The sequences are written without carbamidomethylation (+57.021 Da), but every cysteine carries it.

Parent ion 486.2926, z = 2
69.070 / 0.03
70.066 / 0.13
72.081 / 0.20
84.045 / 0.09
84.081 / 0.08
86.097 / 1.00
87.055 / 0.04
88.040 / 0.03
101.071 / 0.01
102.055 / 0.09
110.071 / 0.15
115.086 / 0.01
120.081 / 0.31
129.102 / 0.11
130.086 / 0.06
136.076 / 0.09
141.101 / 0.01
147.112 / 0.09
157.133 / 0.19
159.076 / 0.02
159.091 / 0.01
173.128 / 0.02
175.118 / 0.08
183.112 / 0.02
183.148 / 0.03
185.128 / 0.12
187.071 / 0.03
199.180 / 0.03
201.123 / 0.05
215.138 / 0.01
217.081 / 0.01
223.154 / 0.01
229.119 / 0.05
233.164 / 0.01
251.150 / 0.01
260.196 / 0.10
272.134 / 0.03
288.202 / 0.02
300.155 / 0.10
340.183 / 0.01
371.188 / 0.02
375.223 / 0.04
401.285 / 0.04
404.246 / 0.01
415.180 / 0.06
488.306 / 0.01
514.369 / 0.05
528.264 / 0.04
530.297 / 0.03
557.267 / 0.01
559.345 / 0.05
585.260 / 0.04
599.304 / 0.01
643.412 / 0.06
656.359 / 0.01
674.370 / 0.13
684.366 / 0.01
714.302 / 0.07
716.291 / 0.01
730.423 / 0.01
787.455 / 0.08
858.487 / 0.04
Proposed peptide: LAIDALDLK
Assignment confidence: 99%
Chemical formula: C44H78N10O14 | Mass error: +0.8 ppm | Explained intensity: 57% | Cleavages seen: 8 of 8 | Neutral mass: 970.571 Da | Order not fixed by the main ion series: none
Ions assigned:
86.097 → immonium L/I
157.133 → a2
674.370 → y6
185.128 → b2
129.102 → y1-H2O
260.196 → y2
300.155 → int AID
147.112 → y1
787.455 → y7
84.081 → immonium K-NH3
130.086 → y1-NH3
415.180 → int DALD
201.123 → int ID-CO
559.345 → y5
229.119 → int ID
858.487 → y8
375.223 → y3
88.040 → immonium D
187.071 → int DA
159.076 → int DA-CO
488.306 → y4
656.359 → y6-H2O

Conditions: Species sampled: Mytilus edulis. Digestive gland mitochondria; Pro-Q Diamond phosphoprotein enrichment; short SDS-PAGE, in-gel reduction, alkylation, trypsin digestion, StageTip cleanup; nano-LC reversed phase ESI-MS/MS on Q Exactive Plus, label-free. Experimental condition: material: digestive gland mitochondria; extract: phosphoprotein enrichment; treatment: hypoxia-reoxygenation (10 min anoxia, 15 min reoxygenation). Proteolysis was carried out with trypsin.